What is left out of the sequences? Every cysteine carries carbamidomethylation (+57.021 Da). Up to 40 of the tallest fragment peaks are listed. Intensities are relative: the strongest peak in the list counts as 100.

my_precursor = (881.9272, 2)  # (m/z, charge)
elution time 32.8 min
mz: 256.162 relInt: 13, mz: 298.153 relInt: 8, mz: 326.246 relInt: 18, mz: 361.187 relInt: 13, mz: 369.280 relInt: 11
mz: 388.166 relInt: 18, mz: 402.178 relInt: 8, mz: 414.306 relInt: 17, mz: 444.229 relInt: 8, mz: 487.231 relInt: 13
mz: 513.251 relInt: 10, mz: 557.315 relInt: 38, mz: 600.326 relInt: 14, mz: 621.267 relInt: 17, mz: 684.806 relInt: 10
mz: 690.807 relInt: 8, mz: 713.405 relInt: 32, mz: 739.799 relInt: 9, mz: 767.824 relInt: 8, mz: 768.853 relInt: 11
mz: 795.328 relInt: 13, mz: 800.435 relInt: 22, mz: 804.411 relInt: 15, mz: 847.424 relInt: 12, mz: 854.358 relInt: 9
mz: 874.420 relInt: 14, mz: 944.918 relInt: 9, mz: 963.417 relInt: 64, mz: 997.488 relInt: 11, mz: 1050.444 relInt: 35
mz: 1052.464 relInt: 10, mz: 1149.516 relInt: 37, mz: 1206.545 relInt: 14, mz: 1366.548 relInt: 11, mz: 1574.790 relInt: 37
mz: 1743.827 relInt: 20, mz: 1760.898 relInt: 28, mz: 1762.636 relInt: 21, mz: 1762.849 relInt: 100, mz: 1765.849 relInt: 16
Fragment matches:
mz,ion
361.19,y(3)
621.27,y(5)
795.33,y(7)
963.42,y(9)
1050.44,y(10)
1149.52,y(11)
1206.55,y(12)
1366.55,y(13)
768.85,y(15)++
326.25,b(3)
557.32,b(5)
713.41,b(7)
800.44,b(8)
1762.85,prec
388.17,internal VACG
444.23,internal IVAC
Likeliest peptide: LIVACGVSPASSEMADR
Match probability: 0.99
Modified residues: only the fixed ones
Theoretical neutral mass: 1761.8390 Da
Share of listed intensity explained: 58%
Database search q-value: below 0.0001
Protein's organism: Caulobacter vibrioides
Observed mass: 1761.840 Da
Residues whose order the peaks leave open: P9-A10, E13-M14, A15-R17

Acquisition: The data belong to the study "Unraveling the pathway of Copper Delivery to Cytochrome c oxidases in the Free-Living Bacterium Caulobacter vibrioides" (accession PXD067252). Material from Caulobacter vibrioides NA1000 was analysed. Sample details: strain: NA1000; material: whole cells. Cleaved with trypsin. Instrument: timsTOF Pro.